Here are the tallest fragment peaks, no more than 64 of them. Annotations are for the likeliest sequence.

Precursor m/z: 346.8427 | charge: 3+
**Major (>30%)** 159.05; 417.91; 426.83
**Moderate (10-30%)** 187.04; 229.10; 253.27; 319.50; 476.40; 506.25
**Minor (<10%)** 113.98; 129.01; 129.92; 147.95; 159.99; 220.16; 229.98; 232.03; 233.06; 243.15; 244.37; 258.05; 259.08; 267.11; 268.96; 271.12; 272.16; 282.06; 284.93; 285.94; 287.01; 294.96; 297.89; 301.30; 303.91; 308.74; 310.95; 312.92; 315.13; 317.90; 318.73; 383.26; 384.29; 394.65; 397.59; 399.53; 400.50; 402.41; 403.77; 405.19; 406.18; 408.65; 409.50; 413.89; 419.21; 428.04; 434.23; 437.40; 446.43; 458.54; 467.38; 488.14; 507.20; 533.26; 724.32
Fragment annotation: 147.95 = y(1) | 405.19 = y(3) | 506.25 = y(4) | 319.50 = y(5)++ | 426.83 = y(7)++ | 476.40 = y(8)++ | 187.04 = b(2) | 315.13 = b(3) | 402.41 = b(4) | 533.26 = b(5) | 267.11 = b(5)++ | 446.43 = b(8)++ | 417.91 = y(7)-H2O++ | 467.38 = y(8)-H2O++ | 159.05 = a(2) | 406.18 = y(3) isotope | 507.20 = y(4) isotope
Leading candidate: SVKSMTKEE
Conf.: very strong, 99%
Chemical formula: C42H75N11O17S
Calculated monoisotopic mass: 1037.5063 Da
Error: -0.0 ppm

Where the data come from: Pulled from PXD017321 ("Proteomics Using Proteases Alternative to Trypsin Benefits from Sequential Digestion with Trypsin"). The sample under study is from Schizosaccharomyces pombe OY26. The sample: strain: oy26; material: whole cell lysate; extract: in-gel digest with GluC. The proteins underwent Glu-C digestion. Instrument used: LTQ Orbitrap Elite. Fragmentation used: CID. Low-resolution MS/MS; allow 0.5 m/z on fragment masses.